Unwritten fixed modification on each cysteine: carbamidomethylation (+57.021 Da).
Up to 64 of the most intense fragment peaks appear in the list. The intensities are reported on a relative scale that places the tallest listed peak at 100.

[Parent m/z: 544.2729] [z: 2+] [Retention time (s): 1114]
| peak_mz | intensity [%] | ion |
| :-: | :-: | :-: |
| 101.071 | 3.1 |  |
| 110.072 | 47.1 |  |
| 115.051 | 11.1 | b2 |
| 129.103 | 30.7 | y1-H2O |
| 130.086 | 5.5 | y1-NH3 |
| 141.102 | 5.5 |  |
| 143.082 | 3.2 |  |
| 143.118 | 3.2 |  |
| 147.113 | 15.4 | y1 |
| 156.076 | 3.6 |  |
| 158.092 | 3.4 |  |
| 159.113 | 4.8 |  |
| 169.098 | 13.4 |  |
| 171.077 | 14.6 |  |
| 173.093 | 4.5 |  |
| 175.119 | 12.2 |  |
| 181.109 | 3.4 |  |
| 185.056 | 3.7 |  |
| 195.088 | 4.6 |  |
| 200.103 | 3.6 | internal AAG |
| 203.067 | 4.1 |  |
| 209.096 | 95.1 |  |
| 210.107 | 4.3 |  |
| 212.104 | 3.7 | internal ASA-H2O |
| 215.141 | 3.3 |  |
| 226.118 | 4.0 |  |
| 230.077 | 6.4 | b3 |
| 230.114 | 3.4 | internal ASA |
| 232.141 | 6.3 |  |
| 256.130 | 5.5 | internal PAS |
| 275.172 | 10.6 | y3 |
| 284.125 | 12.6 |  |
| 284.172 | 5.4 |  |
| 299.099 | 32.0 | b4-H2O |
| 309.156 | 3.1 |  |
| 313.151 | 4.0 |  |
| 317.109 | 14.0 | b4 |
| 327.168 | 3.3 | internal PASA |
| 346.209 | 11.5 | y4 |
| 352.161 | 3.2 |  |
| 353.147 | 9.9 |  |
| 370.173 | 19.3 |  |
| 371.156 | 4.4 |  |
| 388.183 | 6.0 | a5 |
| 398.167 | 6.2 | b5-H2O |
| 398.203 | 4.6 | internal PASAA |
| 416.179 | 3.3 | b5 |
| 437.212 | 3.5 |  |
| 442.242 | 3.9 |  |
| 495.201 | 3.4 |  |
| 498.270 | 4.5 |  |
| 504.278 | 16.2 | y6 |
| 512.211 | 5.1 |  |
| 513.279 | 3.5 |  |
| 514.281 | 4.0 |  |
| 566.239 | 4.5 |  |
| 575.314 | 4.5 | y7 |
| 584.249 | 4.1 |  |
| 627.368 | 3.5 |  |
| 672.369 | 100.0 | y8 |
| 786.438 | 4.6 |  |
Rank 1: GGDSVPASAAGAK, confident
Modifications: none; Elemental formula: C44H74N14O18; Precursor error: +0.6 ppm; Matched intensity: 46%; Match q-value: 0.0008

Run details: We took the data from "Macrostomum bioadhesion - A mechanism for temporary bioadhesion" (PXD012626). The sample material stems from Macrostomum lignano. Conditions of this sample: strain: DV1; material: tail tissue; extract: deglycosylated. Enzymatic digestion was performed using trypsin. Instrument = Q Exactive; fragmentation = HCD.